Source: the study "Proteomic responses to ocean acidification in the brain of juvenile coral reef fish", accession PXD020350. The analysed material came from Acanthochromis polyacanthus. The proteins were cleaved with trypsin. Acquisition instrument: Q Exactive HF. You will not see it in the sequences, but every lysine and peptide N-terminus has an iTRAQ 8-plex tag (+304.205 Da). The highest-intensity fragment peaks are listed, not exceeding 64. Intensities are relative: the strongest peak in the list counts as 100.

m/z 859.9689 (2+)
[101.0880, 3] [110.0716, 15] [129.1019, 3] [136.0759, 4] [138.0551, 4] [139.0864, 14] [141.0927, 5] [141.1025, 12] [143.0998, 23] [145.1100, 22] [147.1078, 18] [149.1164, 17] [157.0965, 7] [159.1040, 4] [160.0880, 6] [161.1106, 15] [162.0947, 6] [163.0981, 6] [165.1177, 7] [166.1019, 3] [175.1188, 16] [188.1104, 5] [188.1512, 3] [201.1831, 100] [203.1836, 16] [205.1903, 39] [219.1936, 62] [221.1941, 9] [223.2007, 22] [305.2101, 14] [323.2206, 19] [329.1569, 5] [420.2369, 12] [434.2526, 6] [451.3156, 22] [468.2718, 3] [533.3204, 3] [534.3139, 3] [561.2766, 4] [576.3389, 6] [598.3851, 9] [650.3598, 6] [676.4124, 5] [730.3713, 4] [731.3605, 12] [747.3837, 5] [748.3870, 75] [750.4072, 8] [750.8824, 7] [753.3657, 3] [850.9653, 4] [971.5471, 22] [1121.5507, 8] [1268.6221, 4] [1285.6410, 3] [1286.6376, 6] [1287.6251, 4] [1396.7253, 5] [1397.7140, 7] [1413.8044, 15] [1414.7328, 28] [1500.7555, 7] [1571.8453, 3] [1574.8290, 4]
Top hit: DRGDPFEFK, confident, 99%
PTMs: only the fixed ones
Monoisotopic mass: 1717.9249 Da
Intensity explained: 25%
Bonds covered: 5 of 8
Organism: Acanthochromis polyacanthus
Residues whose order the peaks leave open: G3-D4, P5-E7
Annotation:
748.3870 → b4+
451.3156 → y1+
971.5471 → y5+
305.2101 → whole tag
731.3605 → b4-NH3+
420.2369 → b1+
598.3851 → y2+
1121.5507 → b7+
650.3598 → y8++
576.3389 → b2+
329.1569 → internal RGD
1268.6221 → b8+
730.3713 → b4-H2O+
850.9653 → precursor-H2O++
561.2766 → b7++